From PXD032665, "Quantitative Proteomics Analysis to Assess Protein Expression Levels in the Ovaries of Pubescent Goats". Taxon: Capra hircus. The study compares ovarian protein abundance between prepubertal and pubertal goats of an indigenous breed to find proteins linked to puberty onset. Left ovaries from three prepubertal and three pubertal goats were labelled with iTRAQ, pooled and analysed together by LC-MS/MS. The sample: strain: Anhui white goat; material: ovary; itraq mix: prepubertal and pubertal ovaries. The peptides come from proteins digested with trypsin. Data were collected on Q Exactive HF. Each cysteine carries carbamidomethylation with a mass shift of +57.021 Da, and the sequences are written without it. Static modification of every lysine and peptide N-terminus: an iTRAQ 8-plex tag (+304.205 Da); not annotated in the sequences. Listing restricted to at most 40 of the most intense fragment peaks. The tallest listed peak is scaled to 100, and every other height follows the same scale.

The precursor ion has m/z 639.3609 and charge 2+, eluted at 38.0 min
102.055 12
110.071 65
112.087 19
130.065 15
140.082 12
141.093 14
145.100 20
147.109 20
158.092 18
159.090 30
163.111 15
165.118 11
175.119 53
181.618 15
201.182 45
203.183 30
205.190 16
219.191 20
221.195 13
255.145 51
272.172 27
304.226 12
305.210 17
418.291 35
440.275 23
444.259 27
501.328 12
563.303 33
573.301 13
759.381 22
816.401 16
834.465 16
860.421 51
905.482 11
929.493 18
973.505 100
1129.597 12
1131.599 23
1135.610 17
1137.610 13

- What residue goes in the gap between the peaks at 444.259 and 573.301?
  A residue mass of 129.043, that of glutamate (E), matches the observed gap of 129.042.

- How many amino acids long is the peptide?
  8 residues in total.

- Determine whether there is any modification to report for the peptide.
  No.

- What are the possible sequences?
  1. LTWEATPR | 0.99

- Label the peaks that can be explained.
  102.055 immonium E
112.087 immonium R-NH3
158.092 y1-NH3
159.090 immonium W
175.119 y1
255.145 y2-NH3
272.172 y2
305.210 cleaved tag
418.291 b1
444.259 y4
501.328 b2-H2O
573.301 y5
759.381 y6
834.465 b4
860.421 y7

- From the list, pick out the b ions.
  b1 and b4.

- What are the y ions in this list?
  y1, y2, y4, y5, y6 and y7.

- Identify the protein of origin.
  E3 ubiquitin-protein ligase (SIAH2, A0A452EQQ6), residues 283 to 290 (not unique: other genes encoding it, 2).